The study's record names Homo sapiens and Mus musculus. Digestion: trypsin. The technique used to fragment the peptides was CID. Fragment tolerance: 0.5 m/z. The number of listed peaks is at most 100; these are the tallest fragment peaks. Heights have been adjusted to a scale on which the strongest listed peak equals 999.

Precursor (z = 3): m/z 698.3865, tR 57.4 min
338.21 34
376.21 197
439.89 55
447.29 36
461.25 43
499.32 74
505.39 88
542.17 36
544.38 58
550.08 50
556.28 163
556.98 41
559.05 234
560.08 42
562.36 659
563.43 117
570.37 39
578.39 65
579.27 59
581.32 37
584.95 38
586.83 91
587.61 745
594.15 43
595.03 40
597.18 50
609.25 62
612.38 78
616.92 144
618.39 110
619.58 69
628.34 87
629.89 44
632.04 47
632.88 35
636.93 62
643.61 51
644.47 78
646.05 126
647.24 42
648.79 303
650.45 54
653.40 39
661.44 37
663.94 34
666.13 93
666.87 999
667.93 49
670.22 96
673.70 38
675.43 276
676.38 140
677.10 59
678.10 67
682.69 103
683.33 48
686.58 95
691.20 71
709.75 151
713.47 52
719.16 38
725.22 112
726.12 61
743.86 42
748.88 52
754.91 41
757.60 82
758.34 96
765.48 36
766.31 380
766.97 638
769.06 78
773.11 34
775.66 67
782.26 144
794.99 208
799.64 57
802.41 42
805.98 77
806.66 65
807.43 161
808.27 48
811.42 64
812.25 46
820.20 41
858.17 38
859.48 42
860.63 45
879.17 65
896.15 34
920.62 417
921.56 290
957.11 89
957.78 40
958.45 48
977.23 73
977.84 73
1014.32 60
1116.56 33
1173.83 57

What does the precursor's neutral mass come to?
2092.138 Da, from (m/z − 1.00728) × 3.

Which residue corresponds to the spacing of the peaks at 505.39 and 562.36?
The observed gap, 56.97, agrees with the residue mass of glycine (G), 57.02.

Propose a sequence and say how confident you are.
HLIGADSLIGPDTQIGEK(+229.16), 99%

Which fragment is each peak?
376.21 is y1, 505.39 is y2, 544.38 is y3-H2O, 559.05 is y8²⁺, 562.36 is y3, 563.43 is y3 isotope, 587.61 is y9²⁺, 646.05 is b13²⁺, 675.43 is y4, 709.75 is b14²⁺, 757.60 is b15-H2O²⁺, 766.31 is b15²⁺, 794.99 is b16²⁺, 807.43 is b8, 808.27 is b8 isotope, 859.48 is b17²⁺, 920.62 is b9, 921.56 is b9 isotope, 1116.56 is y8

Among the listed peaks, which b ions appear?
b8, b9, b13, b14, b15, b16 and b17.

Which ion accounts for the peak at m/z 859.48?
At m/z 859.48: b17²⁺, corresponding to the first 17 residues (HLIGADSLIGPDTQIGE), charge 2+.

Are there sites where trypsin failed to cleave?
No.

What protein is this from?
Translation initiation factor eIF2B subunit gamma (Eif2b3, B1AUN2, Mus musculus), residues 350 to 367.